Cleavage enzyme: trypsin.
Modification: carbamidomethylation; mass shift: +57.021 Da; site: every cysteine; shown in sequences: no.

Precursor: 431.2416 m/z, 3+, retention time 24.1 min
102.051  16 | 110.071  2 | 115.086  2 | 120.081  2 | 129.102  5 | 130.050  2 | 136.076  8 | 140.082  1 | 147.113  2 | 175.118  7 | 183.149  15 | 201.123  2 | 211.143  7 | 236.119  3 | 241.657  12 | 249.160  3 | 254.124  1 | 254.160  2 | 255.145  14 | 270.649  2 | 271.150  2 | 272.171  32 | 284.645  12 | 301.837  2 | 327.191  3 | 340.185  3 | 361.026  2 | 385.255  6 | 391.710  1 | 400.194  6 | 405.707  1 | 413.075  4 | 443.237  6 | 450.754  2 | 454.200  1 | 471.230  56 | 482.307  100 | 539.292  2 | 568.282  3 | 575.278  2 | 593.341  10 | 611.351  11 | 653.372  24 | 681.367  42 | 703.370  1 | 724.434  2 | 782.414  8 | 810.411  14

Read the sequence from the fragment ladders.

For precursor m/z 431.2416 and charge 3+: neutral mass 1290.703 Da.

y ladder, starting at 19.018 for water plus a proton, read from the C-terminus:
y1 175.118: +156.100 = R
y2 272.171: +97.053 = P
y3 385.255: +113.084 = L/I
y4 482.307: +97.052 = P
y5 611.351: +129.044 = E
y6 724.434: +113.083 = L/I
Taking the last y ion from MH+ leaves 567.28 = an unread stretch

Take a proton (1.007) as the start and read the b series from the N-terminus:
b2 271.150: +270.143 = a gap, perhaps N + R
b3 400.194: +129.044 = E
b4 471.230: +71.036 = A
b5 568.282: +97.052 = P
b6 681.367: +113.085 = L/I
b7 810.411: +129.044 = E

These singly charged ions give only part of the sequence: <270.143>EAPLEPLPR. Each L may be isoleucine.

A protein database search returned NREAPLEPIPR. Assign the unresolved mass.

270.143: NR, 270.144 by calculation
Peptide mass: 1290.704 Da (calculated).

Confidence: confident
Assignments: 175.118 y1, 183.149 int(PL-CO), 211.143 int(PL), 236.119 b4++, 241.657 y4++, 254.124 b2-NH3, 254.160 y2-H2O, 255.145 y2-NH3, 271.150 b2, 272.171 y2, 284.645 b5++, 340.185 int(PLE), 385.255 y3, 400.194 b3, 405.707 b7++, 443.237 a4, 454.200 b4-NH3, 471.230 b4, 482.307 y4, 568.282 b5, 593.341 y5-H2O, 611.351 y5, 653.372 a6, 681.367 b6, 724.434 y6, 782.414 a7, 810.411 b7